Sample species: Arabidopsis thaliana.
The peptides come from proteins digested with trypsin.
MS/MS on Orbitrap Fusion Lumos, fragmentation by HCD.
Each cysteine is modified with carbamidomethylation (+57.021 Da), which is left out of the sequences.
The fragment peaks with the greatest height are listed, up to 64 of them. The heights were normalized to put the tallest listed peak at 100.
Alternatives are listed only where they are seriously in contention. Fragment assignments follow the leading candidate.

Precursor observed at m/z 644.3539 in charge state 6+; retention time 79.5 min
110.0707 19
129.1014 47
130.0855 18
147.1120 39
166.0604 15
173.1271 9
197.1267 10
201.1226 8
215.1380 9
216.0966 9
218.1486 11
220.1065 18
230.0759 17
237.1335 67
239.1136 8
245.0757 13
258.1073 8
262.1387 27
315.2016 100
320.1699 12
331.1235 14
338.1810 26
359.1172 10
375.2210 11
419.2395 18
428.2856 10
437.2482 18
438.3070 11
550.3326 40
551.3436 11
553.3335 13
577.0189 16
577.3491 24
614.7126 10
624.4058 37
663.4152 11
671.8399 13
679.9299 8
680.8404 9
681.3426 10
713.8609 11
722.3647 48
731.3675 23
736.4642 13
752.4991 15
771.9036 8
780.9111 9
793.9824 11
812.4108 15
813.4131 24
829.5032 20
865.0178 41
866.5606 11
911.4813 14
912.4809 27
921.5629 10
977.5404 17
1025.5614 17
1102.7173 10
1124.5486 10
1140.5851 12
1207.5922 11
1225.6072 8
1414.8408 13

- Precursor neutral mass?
  Result 3860.080 Da; calc: (m/z − 1.00728) × 6.

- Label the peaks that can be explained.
  y1 +K 147.1120, y2 +A 218.1486, y3 +P 315.2016, y4 +I 428.2856, y6 +PV 624.4058, y7 +K 752.4991, y12^2 679.9299, y13^2 +L 736.4642, y14^2 +D 793.9824, y15^2 +A 829.5032, y15^3 553.3335, y16^2 +A 865.0178, y16^3 577.0189, y17^2 +I 921.5629, y17^3 614.7126, b2 +VH 237.1335, b3 +T 338.1810, b4 +V 437.2482, b5 +L 550.3326, b6 +I 663.4152, b12^2 680.8404, b13^2 +T 731.3675, b14^2 +V 780.9111, y1-H2O 129.1014, y1-NH3 130.0855, y2-NH3 201.1226, b3-H2O 320.1699, b4-H2O 419.2395, b12-H2O^2 671.8399, b13-H2O^2 722.3647, b14-H2O^2 771.9036, internal PV 197.1267, internal TN 216.0966, internal ND 230.0759, internal HT 239.1136, internal DE 245.0757, internal AAD 258.1073, internal TND 331.1235, internal NDE 359.1172, internal VIKP 438.3070, Imm-H 110.0707, y16^3 M+1 577.3491, b12^2 M+1 681.3426

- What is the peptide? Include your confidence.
  1. VHTVLISTQHDETVTNDEIAADLKEHVIKPVIPAK | 99%